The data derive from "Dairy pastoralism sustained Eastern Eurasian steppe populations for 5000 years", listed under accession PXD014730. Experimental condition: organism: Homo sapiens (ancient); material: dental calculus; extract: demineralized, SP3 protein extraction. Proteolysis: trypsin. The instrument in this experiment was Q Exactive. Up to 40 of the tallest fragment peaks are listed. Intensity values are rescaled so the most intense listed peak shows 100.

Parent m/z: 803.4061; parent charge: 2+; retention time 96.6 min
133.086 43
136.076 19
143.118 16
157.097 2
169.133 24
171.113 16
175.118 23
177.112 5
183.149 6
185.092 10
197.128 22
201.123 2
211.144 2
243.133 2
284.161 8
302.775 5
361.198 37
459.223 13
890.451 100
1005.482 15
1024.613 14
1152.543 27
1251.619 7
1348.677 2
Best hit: AVSPVFDPLGFDWR, probability 0.99
Modifications: none | Chemical formula: C77H108N18O20 | Calculated monoisotopic mass: 1604.7987 Da | Precursor mass error: -0.7 ppm | Share of listed intensity explained: 79% | Bonds covered: 8 of 13 | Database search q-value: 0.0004 | Residues whose order the peaks leave open: A1-V2, P8-D12
Explained peaks:
133.086 43 ?
136.076 19 ?
143.118 16 a2
157.097 2 internal-SP-CO
169.133 24 internal-PV-CO
171.113 16 b2
175.118 23 y1
177.112 5 ?
183.149 6 internal-PL-CO
185.092 10 internal-SP
197.128 22 internal-PV
201.123 2 ?
211.144 2 internal-PL
243.133 2 ?
284.161 8 internal-VSP
302.775 5 ?
361.198 37 y2
459.223 13 internal-PVFD
890.451 100 y7
1005.482 15 y8
1024.613 14 ?
1152.543 27 y9
1251.619 7 y10
1348.677 2 y11